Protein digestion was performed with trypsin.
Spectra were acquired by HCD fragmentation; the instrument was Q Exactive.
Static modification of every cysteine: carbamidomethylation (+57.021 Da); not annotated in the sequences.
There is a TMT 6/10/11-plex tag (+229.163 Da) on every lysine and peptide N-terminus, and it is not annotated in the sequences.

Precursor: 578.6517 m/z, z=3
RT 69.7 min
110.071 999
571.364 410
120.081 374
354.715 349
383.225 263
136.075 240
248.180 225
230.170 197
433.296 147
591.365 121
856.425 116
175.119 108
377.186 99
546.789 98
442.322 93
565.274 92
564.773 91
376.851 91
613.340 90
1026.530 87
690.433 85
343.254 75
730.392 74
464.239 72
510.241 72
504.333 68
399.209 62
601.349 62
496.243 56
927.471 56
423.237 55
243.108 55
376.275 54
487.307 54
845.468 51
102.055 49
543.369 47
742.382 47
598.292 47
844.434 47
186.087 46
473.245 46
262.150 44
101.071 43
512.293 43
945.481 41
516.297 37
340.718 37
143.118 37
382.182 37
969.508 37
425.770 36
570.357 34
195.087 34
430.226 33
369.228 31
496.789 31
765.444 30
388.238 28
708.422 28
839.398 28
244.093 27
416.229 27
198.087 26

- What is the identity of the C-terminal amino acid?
  Arginine (R)

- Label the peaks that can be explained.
  y1 (175.119), y2 (262.150), y3 (399.209), y4 (512.293), y5 (613.340), y6 (742.382), y7 (856.425), y8 (969.508), y9 (1026.530), b1 (343.254), b2 (442.322), b3 (571.364), b4 (708.422), b4^2+ (354.715), b5 (765.444), b5^2+ (383.225), b7^2+ (496.789), y3-NH3 (382.182), y7-NH3 (839.398), a3 (543.369), internal HG (195.087), internal NE (244.093), imm. E (102.055), imm. H (110.071), whole tag (230.170)

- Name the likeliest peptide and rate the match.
    LVEHGLNETIHSR, 99%

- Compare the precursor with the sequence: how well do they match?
  Computed m/z 578.6547, giving -5.2 ppm error.

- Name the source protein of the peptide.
  Nuclear pore complex protein Nup54 (Nup54, Q8BTS4), residues 493 to 505.